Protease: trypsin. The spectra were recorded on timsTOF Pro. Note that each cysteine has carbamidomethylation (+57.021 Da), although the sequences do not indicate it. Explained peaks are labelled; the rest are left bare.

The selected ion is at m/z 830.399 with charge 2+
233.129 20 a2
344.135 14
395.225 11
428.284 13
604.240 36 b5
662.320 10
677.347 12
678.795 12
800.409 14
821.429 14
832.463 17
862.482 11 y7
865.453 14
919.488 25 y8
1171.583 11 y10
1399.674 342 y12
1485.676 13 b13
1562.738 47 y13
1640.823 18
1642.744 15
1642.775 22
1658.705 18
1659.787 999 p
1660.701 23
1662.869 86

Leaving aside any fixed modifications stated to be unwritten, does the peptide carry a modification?
No modification to report.

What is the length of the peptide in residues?
Residue count: 14.

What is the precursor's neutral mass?
1658.783 Da, found by subtracting 1.00728 from the m/z and multiplying the difference by 2.

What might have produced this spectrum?
#1 PYPMDHGAIEIFNR - very strong, 99%

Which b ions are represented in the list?
b5 and b13.

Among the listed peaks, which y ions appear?
y7, y8, y10, y12 and y13.

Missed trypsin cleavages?
No missed cleavages.